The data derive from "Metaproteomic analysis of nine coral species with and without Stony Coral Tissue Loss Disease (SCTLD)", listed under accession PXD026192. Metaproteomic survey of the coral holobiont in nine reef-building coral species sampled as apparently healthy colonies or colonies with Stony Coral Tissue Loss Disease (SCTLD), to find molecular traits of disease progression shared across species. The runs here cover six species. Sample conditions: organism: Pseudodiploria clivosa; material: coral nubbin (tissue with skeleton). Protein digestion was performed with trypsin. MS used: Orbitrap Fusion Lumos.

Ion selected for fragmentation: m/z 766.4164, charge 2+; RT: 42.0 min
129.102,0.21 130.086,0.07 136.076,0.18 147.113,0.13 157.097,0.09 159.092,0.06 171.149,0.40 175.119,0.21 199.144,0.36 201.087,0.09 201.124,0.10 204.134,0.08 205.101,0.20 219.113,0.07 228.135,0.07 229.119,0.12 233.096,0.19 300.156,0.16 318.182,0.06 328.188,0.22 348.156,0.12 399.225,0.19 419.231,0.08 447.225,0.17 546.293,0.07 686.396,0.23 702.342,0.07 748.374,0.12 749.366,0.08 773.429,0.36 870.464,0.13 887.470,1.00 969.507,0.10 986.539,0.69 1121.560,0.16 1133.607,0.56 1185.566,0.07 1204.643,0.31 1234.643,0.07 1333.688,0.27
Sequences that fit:
1. VVEAFVNSGGNAVLR, 0.99
Mods: none
Molecular formula: C67H110N20O21
Precursor error: +1.8 ppm
Explained intensity: 74%
Order not shown by the fragments: G9-L14
Ion assignments: [(171.149, "a2"), (175.119, "y1"), (199.144, "b2"), (201.087, "int EA"), (201.124, "int VE-CO"), (219.113, "int AF"), (229.119, "int VE"), (300.156, "int VEA"), (318.182, "int AFV"), (328.188, "b3"), (348.156, "int EAF"), (399.225, "b4"), (447.225, "int VEAF"), (546.293, "b5"), (686.396, "y7"), (773.429, "y8"), (887.470, "y9"), (969.507, "y10-NH3"), (986.539, "y10"), (1133.607, "y11"), (1204.643, "y12"), (1333.688, "y13")]